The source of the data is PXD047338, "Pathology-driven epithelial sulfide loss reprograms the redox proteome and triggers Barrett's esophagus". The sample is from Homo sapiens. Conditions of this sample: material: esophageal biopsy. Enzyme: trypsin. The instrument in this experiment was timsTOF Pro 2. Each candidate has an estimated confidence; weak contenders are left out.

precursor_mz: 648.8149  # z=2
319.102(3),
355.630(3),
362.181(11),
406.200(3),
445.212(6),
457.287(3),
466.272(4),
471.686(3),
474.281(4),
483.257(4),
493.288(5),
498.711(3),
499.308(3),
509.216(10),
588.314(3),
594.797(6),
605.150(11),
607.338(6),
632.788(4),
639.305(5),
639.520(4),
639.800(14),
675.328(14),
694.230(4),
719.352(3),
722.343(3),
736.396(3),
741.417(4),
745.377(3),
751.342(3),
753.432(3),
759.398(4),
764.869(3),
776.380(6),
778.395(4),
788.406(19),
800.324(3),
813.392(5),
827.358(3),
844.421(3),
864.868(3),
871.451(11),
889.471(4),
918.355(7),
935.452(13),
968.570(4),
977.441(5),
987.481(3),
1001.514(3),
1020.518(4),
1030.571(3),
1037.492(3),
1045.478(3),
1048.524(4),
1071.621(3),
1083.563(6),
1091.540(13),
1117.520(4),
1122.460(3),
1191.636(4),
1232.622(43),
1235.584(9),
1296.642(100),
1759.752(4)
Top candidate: (pyro)-EHLM(ox)LEEELR (low, 60%)
Measured neutral mass: 1295.615 Da
Fragment ions:
mz,ion
362.181,b3
509.216,b4
675.328,y5
751.342,b6
788.406,y6
871.451,y7-CH4SO
935.452,y7
1048.524,y8